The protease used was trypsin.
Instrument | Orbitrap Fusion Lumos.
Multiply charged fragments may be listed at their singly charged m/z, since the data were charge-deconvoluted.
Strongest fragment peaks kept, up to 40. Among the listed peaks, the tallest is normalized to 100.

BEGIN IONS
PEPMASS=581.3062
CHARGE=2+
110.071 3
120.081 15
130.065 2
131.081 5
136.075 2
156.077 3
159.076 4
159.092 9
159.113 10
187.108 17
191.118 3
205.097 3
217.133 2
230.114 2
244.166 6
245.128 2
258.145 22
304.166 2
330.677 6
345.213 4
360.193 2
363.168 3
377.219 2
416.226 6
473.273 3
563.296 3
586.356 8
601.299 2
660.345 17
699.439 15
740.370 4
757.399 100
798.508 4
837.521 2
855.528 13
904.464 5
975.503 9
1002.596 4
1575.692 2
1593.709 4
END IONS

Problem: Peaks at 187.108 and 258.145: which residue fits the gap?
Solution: Peak-to-peak difference 71.037; matches alanine (A), residue mass 71.037.

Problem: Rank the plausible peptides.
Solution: SVAFPPFPSGR
Match confidence: very high, 99%

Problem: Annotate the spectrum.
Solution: 416.226 y4; 563.296 y5; 660.345 y6; 330.677 y6^2; 757.399 y7; 904.464 y8; 975.503 y9; 187.108 b2; 258.145 b3; 740.370 y7-17; 159.113 a2; 217.133 internal-FP-28; 245.128 internal-FP; 120.081 imm F

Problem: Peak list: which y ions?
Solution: y4, y5, y6, y7, y8 and y9.

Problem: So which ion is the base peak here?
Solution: The ion y7 accounts for m/z 757.399: the last 7 residues (PPFPSGR), charge 1+.

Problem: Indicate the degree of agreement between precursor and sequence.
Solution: The theoretical m/z is 581.3062, which gives an error of 0.0 ppm.